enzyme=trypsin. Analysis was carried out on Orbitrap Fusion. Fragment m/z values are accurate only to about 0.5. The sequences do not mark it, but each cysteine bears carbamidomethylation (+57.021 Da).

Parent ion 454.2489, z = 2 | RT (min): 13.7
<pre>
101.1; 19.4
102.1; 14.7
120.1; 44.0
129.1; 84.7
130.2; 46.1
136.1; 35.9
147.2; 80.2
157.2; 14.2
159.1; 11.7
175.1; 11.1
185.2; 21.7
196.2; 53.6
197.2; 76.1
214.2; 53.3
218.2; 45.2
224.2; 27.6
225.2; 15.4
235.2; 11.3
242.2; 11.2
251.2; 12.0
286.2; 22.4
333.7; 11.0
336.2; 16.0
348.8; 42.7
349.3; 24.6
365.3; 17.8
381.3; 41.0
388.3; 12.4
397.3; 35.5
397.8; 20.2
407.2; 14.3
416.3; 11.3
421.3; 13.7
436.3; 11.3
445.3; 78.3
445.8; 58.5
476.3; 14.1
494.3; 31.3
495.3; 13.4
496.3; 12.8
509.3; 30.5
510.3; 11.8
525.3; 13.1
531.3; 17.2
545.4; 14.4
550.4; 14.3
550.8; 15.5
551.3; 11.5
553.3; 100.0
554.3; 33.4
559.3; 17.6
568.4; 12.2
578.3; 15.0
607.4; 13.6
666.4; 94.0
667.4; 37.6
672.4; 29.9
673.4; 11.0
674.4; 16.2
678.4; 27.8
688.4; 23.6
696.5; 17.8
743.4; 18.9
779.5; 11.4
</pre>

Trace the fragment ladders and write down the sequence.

Taking the precursor at m/z 454.2489 with its charge of 2+, we get a neutral mass of 906.483 Da.

The y series goes from the C-terminus, and its starting value is water plus a proton (19.018):
y1 147.2: +128.2 = K/Q
y2 218.2: +71.0 = A
y3 381.3: +163.1 = Y
y4 496.3: +115.0 = D
y5 553.3: +57.0 = G
y6 666.4: +113.1 = L/I
y7 779.5: +113.1 = L/I
Taking the last y ion from MH+ leaves 128.0 = K/Q

The peptide assignment is QILGDYAK, for which the calculated mass is 906.481 Da. The steps do not tell L from I or K from Q, so the letters chosen there are not shown by the ladders.

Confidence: high
Explained peaks: 553.3 = y5, 666.4 = y6, 129.1 = y1-H2O, 147.2 = y1, 445.3 = p-H2O²⁺, 214.2 = a2, 218.2 = y2, 381.3 = y3, 667.4 = y6 13C, 136.1 = Y immonium, 554.3 = y5 13C, 509.3 = b5-H2O, 672.4 = b6-H2O, 224.2 = b2-H2O, 101.1 = a1, 743.4 = b7-H2O, 496.3 = y4, 779.5 = y7, 242.2 = b2, 333.7 = y6²⁺